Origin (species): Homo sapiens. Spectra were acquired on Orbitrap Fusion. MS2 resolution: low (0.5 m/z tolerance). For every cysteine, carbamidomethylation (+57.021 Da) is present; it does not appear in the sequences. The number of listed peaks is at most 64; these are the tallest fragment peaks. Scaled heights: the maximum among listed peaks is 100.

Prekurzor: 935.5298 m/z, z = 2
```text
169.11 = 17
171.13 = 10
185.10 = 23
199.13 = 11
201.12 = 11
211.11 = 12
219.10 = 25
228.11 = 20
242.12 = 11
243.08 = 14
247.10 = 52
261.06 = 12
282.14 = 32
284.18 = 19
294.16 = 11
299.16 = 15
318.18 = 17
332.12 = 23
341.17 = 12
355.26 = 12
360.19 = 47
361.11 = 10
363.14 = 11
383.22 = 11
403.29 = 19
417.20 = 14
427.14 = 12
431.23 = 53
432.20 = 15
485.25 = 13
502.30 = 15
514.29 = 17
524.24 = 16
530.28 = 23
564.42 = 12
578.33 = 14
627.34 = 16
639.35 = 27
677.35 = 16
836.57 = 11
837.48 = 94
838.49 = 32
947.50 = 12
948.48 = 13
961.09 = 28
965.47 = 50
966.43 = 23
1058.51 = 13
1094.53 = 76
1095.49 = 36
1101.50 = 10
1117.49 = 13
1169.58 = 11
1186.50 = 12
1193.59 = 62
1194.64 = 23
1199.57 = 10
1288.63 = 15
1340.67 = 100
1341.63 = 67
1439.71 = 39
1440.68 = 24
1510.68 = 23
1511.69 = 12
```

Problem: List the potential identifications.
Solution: VFLAVFVEQPTPFLPR[Label:13C(6)15N(4)] 99%

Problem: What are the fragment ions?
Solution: 185.10 (y_1); 219.10 (a_2); 247.10 (b_2); 282.14 (y_2); 332.12 (a_3); 360.19 (b_3); 361.11 (b_3 M+1); 403.29 (a_4); 431.23 (b_4); 432.20 (b_4 M+1); 502.30 (a_5); 524.24 (y_4-H2O); 530.28 (b_5); 639.35 (y_5); 677.35 (b_6); 837.48 (y_7); 838.49 (y_7 M+1); 947.50 (y_8-H2O); 948.48 (y_8-NH3); 965.47 (y_8); 966.43 (y_8 M+1); 1094.53 (y_9); 1095.49 (y_9 M+1); 1193.59 (y_10); 1194.64 (y_10 M+1); 1340.67 (y_11); 1341.63 (y_11 M+1); 1439.71 (y_12); 1440.68 (y_12 M+1); 1510.68 (y_13); 1511.69 (y_13 M+1)